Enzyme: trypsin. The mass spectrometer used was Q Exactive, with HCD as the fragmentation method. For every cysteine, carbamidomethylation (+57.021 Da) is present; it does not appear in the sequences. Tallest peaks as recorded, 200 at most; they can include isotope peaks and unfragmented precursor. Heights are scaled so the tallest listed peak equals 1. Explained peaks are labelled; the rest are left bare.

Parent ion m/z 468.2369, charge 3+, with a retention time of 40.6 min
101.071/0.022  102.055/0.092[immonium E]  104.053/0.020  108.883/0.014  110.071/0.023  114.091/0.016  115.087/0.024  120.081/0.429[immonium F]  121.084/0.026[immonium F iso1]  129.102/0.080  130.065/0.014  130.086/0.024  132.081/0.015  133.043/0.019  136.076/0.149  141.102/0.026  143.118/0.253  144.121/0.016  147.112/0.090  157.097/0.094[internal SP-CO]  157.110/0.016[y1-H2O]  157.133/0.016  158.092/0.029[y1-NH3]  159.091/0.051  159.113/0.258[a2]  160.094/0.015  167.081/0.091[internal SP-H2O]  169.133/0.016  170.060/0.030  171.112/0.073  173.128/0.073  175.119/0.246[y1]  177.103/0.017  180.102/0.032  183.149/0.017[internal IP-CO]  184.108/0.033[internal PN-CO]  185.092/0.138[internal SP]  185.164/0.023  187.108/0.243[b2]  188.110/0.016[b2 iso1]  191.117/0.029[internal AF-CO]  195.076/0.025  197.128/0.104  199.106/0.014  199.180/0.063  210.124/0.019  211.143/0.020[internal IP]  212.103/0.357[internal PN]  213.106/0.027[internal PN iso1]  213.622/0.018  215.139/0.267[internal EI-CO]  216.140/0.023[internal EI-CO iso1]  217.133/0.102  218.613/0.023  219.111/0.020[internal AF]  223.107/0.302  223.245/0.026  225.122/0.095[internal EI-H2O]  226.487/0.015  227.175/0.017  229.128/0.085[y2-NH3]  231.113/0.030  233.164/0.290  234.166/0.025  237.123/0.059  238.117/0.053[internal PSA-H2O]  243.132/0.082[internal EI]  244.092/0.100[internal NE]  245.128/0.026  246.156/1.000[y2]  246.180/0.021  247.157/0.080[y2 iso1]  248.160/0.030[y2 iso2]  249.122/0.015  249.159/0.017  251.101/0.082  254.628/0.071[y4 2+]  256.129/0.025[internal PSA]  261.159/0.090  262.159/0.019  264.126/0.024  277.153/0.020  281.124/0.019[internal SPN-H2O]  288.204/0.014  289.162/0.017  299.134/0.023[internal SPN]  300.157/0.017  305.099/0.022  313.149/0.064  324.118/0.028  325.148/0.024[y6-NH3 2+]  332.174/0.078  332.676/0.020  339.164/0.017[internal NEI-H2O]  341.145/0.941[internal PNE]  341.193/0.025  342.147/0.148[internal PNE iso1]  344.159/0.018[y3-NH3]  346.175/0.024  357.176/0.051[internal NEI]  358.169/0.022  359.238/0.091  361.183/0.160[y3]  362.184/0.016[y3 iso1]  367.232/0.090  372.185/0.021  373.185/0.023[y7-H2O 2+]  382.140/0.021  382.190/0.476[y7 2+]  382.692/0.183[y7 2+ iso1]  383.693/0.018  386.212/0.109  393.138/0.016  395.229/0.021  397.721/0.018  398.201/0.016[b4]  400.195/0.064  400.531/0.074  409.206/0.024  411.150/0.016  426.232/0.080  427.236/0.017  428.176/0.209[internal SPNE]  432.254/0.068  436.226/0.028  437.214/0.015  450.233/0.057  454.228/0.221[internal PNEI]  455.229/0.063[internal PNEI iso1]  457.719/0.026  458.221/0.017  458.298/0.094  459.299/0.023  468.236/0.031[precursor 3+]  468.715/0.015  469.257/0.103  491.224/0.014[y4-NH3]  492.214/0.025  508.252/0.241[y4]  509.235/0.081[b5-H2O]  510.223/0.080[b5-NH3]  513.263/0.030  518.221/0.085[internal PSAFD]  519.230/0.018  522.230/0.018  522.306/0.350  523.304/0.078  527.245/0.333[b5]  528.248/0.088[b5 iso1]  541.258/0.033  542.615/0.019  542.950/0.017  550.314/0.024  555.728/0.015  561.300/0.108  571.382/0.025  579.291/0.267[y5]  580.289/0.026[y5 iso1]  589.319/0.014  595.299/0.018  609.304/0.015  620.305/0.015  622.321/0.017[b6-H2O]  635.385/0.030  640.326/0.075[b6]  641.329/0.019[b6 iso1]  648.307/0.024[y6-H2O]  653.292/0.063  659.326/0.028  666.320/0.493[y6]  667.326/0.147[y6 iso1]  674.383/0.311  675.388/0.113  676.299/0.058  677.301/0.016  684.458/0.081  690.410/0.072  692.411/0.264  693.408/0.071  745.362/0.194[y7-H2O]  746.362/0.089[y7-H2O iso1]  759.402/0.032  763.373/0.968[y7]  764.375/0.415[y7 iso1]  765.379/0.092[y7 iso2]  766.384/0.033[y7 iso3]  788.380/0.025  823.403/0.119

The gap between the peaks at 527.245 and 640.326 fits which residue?
With a residue mass of 113.084, leucine or isoleucine (L/I) matches the gap of 113.081.

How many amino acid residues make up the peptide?
Number of residues: 13.

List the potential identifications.
VSPNEIPSAFDAR
Assignment confidence: almost certain